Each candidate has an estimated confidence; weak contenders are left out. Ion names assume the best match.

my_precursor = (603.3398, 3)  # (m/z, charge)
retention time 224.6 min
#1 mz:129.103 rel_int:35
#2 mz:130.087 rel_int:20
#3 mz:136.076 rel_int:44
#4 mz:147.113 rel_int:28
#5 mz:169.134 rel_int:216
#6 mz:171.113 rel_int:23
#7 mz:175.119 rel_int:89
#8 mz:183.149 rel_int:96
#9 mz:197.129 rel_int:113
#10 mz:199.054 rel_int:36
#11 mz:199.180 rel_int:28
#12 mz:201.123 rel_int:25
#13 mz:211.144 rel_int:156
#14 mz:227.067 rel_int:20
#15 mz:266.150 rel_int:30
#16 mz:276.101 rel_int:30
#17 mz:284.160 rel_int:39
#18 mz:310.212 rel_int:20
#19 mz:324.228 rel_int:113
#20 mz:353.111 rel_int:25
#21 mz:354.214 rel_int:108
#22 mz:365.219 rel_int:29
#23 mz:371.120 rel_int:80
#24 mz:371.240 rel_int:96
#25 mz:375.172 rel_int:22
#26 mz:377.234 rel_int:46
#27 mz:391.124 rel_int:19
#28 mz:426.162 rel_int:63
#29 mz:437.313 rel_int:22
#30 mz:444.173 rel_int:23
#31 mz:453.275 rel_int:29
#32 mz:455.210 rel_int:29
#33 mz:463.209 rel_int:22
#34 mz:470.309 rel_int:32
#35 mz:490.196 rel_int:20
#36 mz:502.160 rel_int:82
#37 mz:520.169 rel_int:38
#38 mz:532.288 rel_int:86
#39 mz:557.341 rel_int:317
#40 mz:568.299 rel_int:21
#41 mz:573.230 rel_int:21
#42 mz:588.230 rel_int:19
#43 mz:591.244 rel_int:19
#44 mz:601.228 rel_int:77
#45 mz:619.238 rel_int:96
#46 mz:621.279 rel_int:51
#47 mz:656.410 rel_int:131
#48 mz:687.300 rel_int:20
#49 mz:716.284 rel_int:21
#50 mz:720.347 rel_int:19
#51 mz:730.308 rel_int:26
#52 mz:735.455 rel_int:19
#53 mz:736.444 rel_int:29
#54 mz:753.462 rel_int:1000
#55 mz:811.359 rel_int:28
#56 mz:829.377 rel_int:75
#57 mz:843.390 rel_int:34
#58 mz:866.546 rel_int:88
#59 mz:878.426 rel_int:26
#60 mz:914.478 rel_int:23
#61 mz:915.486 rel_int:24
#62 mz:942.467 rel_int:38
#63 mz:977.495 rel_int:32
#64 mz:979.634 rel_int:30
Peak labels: y1 +R 175.119, y3 +PV 371.240, y4 +V 470.309, y5 +S 557.341, y6 +V 656.410, y7 +P 753.462, y7++ 377.234, y8 +I 866.546, y9 +I 979.634, b5 520.169, b6 +V 619.238, b8 +PL 829.377, b9 +I 942.467, y3-NH3 354.214, y7-H2O 735.455, b2-H2O 227.067, b4-H2O 371.120, b5-H2O 502.160, b6-H2O 601.228, b8-H2O 811.359, a6 591.244, int. VP-CO 169.134, int. PL-CO 183.149, int. VP 197.129, int. PL 211.144, int. PVS-H2O 266.150, int. SGM 276.101, int. PVS 284.160, int. VPL 310.212, int. PLI 324.228, int. SGMV 375.172, int. PLII 437.313
Putative peptide: EDSGMVPLIIPVSVPVR
P(correct): 99%
Theoretical neutral mass: 1806.9914 Da; Precursor error: +3.4 ppm; Explained intensity: 78%; Bonds covered: 10 of 16; Source protein: Mitotic deacetylase-associated SANT domain protein (MIDEAS, Q6PJG2); Protein's organism: Homo sapiens; Precursor neutral mass: 1806.998 Da

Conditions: The sample was taken from Homo sapiens. Sample conditions: material: cell line; strain: OVCAR5. The peptides come from proteins digested with trypsin. Precursor fragmentation: HCD.